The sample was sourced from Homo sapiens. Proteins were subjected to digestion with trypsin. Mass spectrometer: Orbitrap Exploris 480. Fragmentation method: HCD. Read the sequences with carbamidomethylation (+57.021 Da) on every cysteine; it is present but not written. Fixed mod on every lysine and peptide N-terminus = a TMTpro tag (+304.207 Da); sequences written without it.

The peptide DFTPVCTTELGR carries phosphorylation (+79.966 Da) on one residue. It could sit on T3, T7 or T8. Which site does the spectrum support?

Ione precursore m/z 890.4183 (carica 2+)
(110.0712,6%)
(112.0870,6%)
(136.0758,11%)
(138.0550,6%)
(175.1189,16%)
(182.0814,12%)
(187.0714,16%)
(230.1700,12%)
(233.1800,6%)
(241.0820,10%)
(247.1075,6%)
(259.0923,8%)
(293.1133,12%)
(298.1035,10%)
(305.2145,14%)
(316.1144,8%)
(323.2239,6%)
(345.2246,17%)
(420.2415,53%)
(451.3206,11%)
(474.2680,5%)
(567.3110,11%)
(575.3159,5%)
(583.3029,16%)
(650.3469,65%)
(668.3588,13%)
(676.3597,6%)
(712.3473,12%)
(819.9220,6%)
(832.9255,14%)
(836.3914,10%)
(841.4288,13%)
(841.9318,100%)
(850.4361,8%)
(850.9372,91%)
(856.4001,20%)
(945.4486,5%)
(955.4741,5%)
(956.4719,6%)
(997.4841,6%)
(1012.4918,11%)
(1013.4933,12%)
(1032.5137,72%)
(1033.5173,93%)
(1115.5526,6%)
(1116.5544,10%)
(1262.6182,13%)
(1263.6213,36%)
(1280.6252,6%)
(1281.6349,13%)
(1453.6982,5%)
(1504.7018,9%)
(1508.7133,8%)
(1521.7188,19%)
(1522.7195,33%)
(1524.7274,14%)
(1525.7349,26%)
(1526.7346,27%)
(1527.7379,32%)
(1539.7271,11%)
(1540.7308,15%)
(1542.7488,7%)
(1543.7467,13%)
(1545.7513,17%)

T3 accounts for y6 at 676.3597, y7 at 836.3914 and y9 at 1032.5137, which T7 cannot do. Ion(s) y6 at 676.3597, y7 at 836.3914 and y9 at 1032.5137: match for T3, no match for T8. The site of modification is T3; the peptide is DFT(+79.97)PVCTTELGR.

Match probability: 99%
What each peak is: y1 = 175.1189, y3 = 345.2246, y4 = 474.2680, y5 = 575.3159, y6 = 676.3597, y7 = 836.3914, y9 = 1032.5137, b1 = 420.2415, b2 = 567.3110, y10-H3PO4 = 1115.5526, y11-H3PO4 = 1262.6182, b3-H3PO4 = 650.3469, p-H3PO4++ = 841.4288, Imm-R-NH3 = 112.0870, intact tag = 305.2145, y9 isotope = 1033.5173